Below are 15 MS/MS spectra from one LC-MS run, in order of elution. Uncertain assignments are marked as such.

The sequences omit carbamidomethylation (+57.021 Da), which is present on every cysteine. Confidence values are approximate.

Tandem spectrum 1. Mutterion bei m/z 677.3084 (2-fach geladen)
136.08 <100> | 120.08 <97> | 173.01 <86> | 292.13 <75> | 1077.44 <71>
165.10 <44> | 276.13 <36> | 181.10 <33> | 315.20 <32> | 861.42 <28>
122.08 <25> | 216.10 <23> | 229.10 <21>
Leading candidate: YQSNPEVM[Oxidation]NQK
Probability: 60%
Alternative assignments: other [40%]
Observed mass: 1352.602 Da
Peak assignments: 136.08 is immonium Y | 292.13 is b(2) | 861.42 is y(7)

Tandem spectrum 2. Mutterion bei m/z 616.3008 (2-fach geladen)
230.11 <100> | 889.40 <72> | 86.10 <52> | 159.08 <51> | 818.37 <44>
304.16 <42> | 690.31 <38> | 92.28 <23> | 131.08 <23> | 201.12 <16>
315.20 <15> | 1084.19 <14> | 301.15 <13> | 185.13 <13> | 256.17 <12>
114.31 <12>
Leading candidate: SAAIAQEAADER
Probability: 99%
Alternative assignments: nothing close
Modified residues: none
Protein match: TPM domain-containing protein (THAPSDRAFT_3233, B8BX72)
Observed mass: 1230.587 Da
Peak assignments: 86.10 is immonium L/I | 131.08 is a(2) | 159.08 is b(2) | 185.13 is internal AI | 230.11 is b(3) | 256.17 is internal AAI | 304.16 is y(2) | 690.31 is y(6) | 818.37 is y(7) | 889.40 is y(8)

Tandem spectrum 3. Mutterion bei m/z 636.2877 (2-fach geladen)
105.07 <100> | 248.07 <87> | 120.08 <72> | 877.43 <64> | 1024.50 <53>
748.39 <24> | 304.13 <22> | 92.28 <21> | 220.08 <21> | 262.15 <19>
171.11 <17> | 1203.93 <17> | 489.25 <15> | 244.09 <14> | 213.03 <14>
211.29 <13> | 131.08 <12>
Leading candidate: SCFENTGTISR
Probability: 90%
Alternative assignments: nothing close
Modified residues: only the fixed ones
Protein match: DUF7640 domain-containing protein (THAPSDRAFT_8219, B8C8R2)
Observed mass: 1270.561 Da
Peak assignments: 120.08 is immonium F | 220.08 is a(2) | 244.09 is internal EN | 248.07 is b(2) | 262.15 is y(2) | 748.39 is y(7) | 877.43 is y(8) | 1024.50 is y(9)

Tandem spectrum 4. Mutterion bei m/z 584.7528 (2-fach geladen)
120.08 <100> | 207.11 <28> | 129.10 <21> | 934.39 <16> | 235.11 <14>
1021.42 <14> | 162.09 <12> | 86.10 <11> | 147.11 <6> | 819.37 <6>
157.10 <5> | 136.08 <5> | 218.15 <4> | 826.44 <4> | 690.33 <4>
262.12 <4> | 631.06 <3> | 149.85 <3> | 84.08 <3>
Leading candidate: FSDEDEDLAK
Probability: 99%
Alternative assignments: nothing close
Modified residues: none
Protein match: Heat shock protein Hsp90 (THAPSDRAFT_22766, B8C311)
Observed mass: 1167.491 Da
Peak assignments: 84.08 is immonium K-17 | 86.10 is immonium L/I | 120.08 is immonium F | 129.10 is y(1)-18 | 147.11 is y(1) | 207.11 is a(2) | 218.15 is y(2) | 235.11 is b(2) | 690.33 is y(6) | 819.37 is y(7) | 934.39 is y(8) | 1021.42 is y(9)

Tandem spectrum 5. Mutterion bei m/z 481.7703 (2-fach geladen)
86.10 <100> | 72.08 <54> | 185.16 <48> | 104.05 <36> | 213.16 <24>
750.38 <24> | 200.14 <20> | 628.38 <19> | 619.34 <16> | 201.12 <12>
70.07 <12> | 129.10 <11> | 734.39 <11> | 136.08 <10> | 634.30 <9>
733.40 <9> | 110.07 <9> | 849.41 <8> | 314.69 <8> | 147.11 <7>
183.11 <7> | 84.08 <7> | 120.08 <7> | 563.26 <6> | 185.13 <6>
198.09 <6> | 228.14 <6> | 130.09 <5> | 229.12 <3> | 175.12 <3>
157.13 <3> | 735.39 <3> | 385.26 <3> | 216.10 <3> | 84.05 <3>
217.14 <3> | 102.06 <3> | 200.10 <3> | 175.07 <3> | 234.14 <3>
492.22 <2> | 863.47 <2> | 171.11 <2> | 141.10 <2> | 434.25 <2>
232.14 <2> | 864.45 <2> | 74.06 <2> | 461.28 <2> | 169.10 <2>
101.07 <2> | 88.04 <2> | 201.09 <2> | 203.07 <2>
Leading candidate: VLMSANLSK
Probability: 99%
Alternative assignments: nothing close
Modified residues: none
Protein match: 50S ribosomal protein L24, chloroplastic (RL26, B8C2Y2)
Observed mass: 961.526 Da
Peak assignments: 72.08 is immonium V | 84.08 is immonium K-17 | 86.10 is immonium L/I | 104.05 is immonium M | 129.10 is y(1)-18 | 130.09 is y(1)-17 | 147.11 is y(1) | 183.11 is internal LS-18 | 185.16 is a(2) | 200.14 is internal NL-28 | 201.12 is internal LS | 213.16 is b(2) | 228.14 is internal NL | 234.14 is y(2) | 461.28 is y(4) | 619.34 is y(6) | 750.38 is y(7) | 863.47 is y(8)

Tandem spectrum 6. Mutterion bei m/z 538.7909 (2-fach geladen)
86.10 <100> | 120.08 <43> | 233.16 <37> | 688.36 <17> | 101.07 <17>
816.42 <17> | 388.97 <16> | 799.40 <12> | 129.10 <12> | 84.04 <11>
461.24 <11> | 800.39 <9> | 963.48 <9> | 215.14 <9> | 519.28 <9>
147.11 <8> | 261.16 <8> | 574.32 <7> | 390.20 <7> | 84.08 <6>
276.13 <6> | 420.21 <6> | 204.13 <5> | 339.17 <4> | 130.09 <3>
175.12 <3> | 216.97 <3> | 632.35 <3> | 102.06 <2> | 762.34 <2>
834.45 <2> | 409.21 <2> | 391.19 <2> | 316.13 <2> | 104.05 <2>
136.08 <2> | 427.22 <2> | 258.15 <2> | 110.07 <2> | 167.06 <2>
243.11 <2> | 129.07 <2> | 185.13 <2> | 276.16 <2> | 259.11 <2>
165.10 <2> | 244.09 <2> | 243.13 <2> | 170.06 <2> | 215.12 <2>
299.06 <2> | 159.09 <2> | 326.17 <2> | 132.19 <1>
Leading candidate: IFQNLANEK
Probability: 99%
Alternative assignments: nothing close
Modified residues: none
Protein match: 60S ribosomal protein L7a (THAPS_269961, B5YM44)
Observed mass: 1075.567 Da
Peak assignments: 84.04 is immonium E-18 | 84.08 is immonium K-17 | 86.10 is immonium L/I | 101.07 is immonium Q | 102.06 is immonium E | 120.08 is immonium F | 129.10 is y(1)-18 | 130.09 is y(1)-17 | 147.11 is y(1) | 185.13 is internal LA | 233.16 is a(2) | 243.11 is internal QN | 244.09 is internal NE | 258.15 is y(2)-18 | 261.16 is b(2) | 276.13 is internal FQ | 276.16 is y(2) | 390.20 is y(3) | 461.24 is y(4) | 574.32 is y(5) | 688.36 is y(6) | 799.40 is y(7)-17 | 816.42 is y(7) | 963.48 is y(8)

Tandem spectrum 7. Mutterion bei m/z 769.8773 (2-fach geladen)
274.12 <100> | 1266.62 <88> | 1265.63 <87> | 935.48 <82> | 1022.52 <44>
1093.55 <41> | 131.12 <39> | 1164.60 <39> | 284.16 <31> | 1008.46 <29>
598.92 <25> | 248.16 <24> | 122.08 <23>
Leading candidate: ICTAASPDAAYGITK
Probability: 90%
Alternative assignments: nothing close
Modified residues: only the fixed ones
Observed mass: 1537.740 Da
Peak assignments: 248.16 is y(2) | 274.12 is b(2) | 935.48 is y(9) | 1022.52 is y(10) | 1093.55 is y(11) | 1164.60 is y(12) | 1265.63 is y(13)

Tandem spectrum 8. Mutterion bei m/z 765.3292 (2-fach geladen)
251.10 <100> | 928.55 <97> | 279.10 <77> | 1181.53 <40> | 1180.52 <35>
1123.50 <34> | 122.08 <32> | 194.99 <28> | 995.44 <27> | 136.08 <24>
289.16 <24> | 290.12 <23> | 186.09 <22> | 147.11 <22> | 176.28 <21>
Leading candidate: DYAGGADSFDEINR
Probability: 90%
Alternative assignments: nothing close
Modified residues: none
Protein match: Lysine--tRNA ligase (THAPSDRAFT_29232, B8C7D6)
Observed mass: 1528.644 Da
Peak assignments: 136.08 is immonium Y | 186.09 is internal AGG | 251.10 is a(2) | 279.10 is b(2) | 289.16 is y(2) | 995.44 is y(8) | 1123.50 is y(10) | 1180.52 is y(11) | 1181.53 is y(11) isotope

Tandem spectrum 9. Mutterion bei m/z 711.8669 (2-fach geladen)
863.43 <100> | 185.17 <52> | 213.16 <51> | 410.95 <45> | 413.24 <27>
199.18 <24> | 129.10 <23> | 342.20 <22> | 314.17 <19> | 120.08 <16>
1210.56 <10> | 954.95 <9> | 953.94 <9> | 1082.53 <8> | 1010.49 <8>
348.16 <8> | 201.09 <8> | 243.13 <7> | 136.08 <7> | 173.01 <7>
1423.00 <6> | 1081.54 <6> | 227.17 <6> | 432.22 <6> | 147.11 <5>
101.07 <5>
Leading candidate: VLEAFPGTAENFK
Probability: 90%
Alternative assignments: nothing close
Modified residues: none
Protein match: Peptidase M11 gametolysin domain-containing protein (THAPSDRAFT_25295, B8CEA9)
Observed mass: 1421.719 Da
Peak assignments: 120.08 is immonium F | 129.10 is y(1)-18 | 147.11 is y(1) | 185.17 is a(2) | 201.09 is internal EA | 213.16 is b(2) | 243.13 is internal LE | 314.17 is internal LEA | 342.20 is b(3) | 348.16 is internal EAF | 413.24 is b(4) | 432.22 is y(8)(2+) | 863.43 is y(8) | 1010.49 is y(9) | 1081.54 is y(10) | 1210.56 is y(11)

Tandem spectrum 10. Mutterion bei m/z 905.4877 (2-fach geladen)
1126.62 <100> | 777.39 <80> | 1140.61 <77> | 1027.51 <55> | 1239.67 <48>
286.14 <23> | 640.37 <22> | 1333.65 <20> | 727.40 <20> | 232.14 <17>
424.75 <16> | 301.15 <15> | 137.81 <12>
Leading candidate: GEVATLVLADNSPPLTGR
Probability: 90%
Alternative assignments: nothing close
Modified residues: none
Protein match: Carbamoyl-phosphate synthase (glutamine-hydrolyzing) (THAPSDRAFT_24248, B8C8T5)
Observed mass: 1808.961 Da
Peak assignments: 232.14 is y(2) | 286.14 is b(3) | 640.37 is y(6) | 727.40 is y(7) | 1027.51 is y(10) | 1140.61 is y(11) | 1239.67 is y(12)

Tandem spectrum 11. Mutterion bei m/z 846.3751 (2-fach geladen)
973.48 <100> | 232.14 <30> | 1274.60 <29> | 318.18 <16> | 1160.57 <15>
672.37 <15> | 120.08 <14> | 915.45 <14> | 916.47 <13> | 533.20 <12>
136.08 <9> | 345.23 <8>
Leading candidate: VGGGM[Oxidation]DWPDDGLMIGR
Probability: 90%
Alternative assignments: nothing close
Modified residues: oxidation on M5
Protein match: Uncharacterized protein (THAPSDRAFT_23918, B8C7S9)
Observed mass: 1690.736 Da
Peak assignments: 232.14 is y(2) | 345.23 is y(3) | 533.20 is b(6) | 973.48 is y(9) | 1274.60 is y(11)

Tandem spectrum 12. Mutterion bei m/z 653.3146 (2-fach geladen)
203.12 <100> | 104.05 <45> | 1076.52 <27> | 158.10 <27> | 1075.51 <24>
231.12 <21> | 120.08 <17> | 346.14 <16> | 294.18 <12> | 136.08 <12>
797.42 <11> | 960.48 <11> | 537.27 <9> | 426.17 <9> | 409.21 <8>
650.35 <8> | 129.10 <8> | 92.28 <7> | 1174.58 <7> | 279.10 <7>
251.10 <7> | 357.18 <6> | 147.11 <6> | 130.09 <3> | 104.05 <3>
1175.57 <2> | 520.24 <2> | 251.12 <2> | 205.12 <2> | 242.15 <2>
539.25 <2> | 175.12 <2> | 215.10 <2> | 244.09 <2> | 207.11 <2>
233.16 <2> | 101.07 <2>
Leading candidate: MVDYFLQDFK
Probability: 99%
Alternative assignments: nothing close
Modified residues: none
Protein match: Heat shock protein 70 (hsp70, B8C635)
Observed mass: 1304.615 Da
Peak assignments: 101.07 is immonium Q | 104.05 is immonium M | 120.08 is immonium F | 129.10 is y(1)-18 | 130.09 is y(1)-17 | 136.08 is immonium Y | 147.11 is y(1) | 203.12 is a(2) | 215.10 is internal VD | 231.12 is b(2) | 242.15 is internal LQ | 244.09 is internal QD | 251.10 is internal DY-28 | 279.10 is internal DY | 294.18 is y(2) | 346.14 is b(3) | 357.18 is internal LQD | 409.21 is y(3) | 426.17 is internal DYF | 520.24 is y(4)-17 | 537.27 is y(4) | 539.25 is internal DYFL | 650.35 is y(5) | 797.42 is y(6) | 960.48 is y(7) | 1075.51 is y(8) | 1076.52 is y(8) isotope | 1174.58 is y(9)

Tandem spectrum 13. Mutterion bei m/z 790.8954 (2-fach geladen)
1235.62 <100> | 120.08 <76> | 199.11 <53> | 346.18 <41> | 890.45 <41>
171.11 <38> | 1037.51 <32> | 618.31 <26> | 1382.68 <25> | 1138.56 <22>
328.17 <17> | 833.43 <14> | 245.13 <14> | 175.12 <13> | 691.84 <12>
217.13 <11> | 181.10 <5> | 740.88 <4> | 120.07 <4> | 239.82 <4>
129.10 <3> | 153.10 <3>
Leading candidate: TPFPTFGGSTGGWLR
Probability: 99%
Alternative assignments: nothing close
Modified residues: none
Observed mass: 1579.776 Da
Peak assignments: 120.08 is immonium F | 171.11 is a(2) | 175.12 is y(1) | 181.10 is b(2)-18 | 199.11 is b(2) | 217.13 is internal PF-28 | 245.13 is internal PF | 328.17 is b(3)-18 | 346.18 is b(3) | 618.31 is y(12)(2+) | 691.84 is y(13)(2+) | 833.43 is y(8) | 890.45 is y(9) | 1037.51 is y(10) | 1138.56 is y(11) | 1235.62 is y(12) | 1382.68 is y(13)

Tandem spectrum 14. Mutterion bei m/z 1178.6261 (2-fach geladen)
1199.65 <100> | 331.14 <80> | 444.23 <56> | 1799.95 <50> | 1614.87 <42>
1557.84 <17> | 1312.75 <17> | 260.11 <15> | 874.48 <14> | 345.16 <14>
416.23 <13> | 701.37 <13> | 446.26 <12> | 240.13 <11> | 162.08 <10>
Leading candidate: VCAILGQGGTSIPDIVETVEAVK
Probability: 90%
Alternative assignments: nothing close
Modified residues: only the fixed ones
Protein match: Nodulation protein E (THAPSDRAFT_12152, B8CGL7)
Observed mass: 2355.238 Da
Peak assignments: 260.11 is b(2) | 331.14 is b(3) | 416.23 is a(4) | 444.23 is b(4) | 446.26 is y(4) | 874.48 is y(8) | 1199.65 is y(11) | 1312.75 is y(12) | 1557.84 is y(15) | 1614.87 is y(16) | 1799.95 is y(18)

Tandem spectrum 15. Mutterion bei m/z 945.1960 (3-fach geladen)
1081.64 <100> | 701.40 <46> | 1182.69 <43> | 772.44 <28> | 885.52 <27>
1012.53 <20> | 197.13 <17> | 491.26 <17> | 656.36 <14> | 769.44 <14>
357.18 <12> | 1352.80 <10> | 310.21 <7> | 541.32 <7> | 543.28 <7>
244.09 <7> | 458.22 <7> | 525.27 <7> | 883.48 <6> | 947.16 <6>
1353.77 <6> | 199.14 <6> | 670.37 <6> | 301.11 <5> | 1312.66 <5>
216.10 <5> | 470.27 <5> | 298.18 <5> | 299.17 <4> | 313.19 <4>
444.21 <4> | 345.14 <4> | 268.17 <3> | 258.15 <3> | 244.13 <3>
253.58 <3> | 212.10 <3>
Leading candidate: VVNTELINELLDQGITPVIAPIGMGVK
Probability: 99%
Alternative assignments: nothing close
Modified residues: none
Protein match: acetylglutamate kinase (THAPSDRAFT_21978, B8BW88)
Observed mass: 2832.566 Da
Peak assignments: 197.13 is internal PV | 199.14 is b(2) | 216.10 is internal NT | 244.09 is internal NE | 268.17 is internal PIG | 298.18 is internal TPV | 299.17 is internal QGI | 301.11 is internal DQG | 310.21 is internal PVI | 313.19 is b(3) | 345.14 is internal NTE | 357.18 is internal INE | 444.21 is internal VNTE | 458.22 is internal NTEL | 491.26 is y(5) | 525.27 is b(5)-18 | 541.32 is y(11)(2+) | 543.28 is b(5) | 656.36 is b(6) | 701.40 is y(7) | 769.44 is b(7) | 772.44 is y(8) | 883.48 is b(8) | 885.52 is y(9) | 1012.53 is b(9) | 1081.64 is y(11) | 1182.69 is y(12) | 1352.80 is y(14)

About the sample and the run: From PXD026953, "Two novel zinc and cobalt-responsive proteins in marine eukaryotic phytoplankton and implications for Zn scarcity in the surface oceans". The study asks how marine diatoms respond at the proteome level to scarce zinc and cobalt, and identifies two Zn/Co responsive proteins (ZCRP-A and ZCRP-B). In this dataset, Thalassiosira pseudonana cultures grown with added zinc (no cobalt) or with a range of added cobalt (no zinc) were analysed by label-free global proteomics. Sample conditions: organism: Thalassiosira pseudonana; strain: CCMP1335; material: whole cells; treatment: zinc added (no cobalt); time: log phase; medium: EDTA-buffered trace metal seawater medium. Digestion of the proteins employed trypsin. Run on Q Exactive.